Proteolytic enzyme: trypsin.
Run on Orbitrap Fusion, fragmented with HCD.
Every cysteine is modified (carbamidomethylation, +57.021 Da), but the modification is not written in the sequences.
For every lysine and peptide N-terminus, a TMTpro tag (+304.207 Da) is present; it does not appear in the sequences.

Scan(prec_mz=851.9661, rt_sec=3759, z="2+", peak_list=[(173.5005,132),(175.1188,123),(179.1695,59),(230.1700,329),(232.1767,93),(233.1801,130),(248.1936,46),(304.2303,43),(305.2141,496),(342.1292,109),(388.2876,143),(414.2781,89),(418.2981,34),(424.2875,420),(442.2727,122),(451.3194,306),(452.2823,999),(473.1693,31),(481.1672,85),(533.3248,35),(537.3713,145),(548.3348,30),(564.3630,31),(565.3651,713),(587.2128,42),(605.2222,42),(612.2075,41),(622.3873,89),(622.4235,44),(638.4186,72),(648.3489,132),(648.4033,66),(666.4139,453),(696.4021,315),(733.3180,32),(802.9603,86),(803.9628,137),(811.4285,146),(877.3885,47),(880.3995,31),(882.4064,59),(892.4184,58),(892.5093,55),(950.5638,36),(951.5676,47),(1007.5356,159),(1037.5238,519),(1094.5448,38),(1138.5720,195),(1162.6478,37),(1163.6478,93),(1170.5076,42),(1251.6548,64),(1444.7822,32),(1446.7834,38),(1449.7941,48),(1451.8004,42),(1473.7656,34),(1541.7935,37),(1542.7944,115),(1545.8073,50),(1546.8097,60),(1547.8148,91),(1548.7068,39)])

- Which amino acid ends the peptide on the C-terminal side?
  Lysine, symbol K.

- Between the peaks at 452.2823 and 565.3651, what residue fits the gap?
  A difference of 113.0828 is observed; it matches leucine or isoleucine (L/I), residue mass 113.0841.

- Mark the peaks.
  b1 452.2823
b2 565.3651
y6 1037.5238
intact tag 305.2141
b3 666.4139
a1 424.2875
y3 696.4021
y1 451.3194
b7 1138.5720
b6 1007.5356
y4 811.4285
a2 537.3713
int. PED 342.1292
a3 638.4186
b3-18 648.4033
y8 1251.6548
b5 892.5093
int. PEDMN 587.2128
int. PEDM 473.1693
y2-17 548.3348

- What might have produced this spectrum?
  FITPEDMNK (0.99)